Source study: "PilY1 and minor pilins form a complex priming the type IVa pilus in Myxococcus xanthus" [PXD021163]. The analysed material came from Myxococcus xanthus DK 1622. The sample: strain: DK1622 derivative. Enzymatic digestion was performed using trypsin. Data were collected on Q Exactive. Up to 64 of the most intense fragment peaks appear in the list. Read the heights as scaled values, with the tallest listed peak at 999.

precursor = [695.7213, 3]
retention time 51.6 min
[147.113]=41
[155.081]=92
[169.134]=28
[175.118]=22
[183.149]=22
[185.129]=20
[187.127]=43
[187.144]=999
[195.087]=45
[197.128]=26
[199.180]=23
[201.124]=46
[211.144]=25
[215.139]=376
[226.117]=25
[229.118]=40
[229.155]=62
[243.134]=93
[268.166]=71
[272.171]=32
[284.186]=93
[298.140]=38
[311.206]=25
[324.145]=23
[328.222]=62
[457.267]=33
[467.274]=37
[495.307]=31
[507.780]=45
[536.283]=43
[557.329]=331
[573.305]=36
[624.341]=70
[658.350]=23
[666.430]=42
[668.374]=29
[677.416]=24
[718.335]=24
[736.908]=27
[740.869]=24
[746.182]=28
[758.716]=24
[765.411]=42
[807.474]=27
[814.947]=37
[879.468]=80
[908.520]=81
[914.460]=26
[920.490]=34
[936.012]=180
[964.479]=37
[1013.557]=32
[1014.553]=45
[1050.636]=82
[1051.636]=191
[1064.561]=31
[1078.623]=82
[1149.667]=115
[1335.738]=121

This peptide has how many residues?
Its length is 19 residues.

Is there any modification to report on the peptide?
No.

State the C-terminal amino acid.
Lysine, K.

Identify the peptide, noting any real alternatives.
1. TILEVGHWAGLTLHPEALK	99%

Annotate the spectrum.
147.113  y1
557.329  y5
807.474  y7
908.520  y8
1078.623  y10
1149.667  y11
1335.738  y12
668.374  y12++
736.908  y13++
765.411  y14++
814.947  y15++
879.468  y16++
936.012  y17++
624.341  y17+++
215.139  b2
328.222  b3
457.267  b4
1064.561  b10
197.128  b2-H2O
187.144  a2
185.129  int(AL)
195.087  int(GH)
201.124  int(EV-CO)
229.118  int(EV)
243.134  int(LE)
298.140  int(PEA)
324.145  int(HW)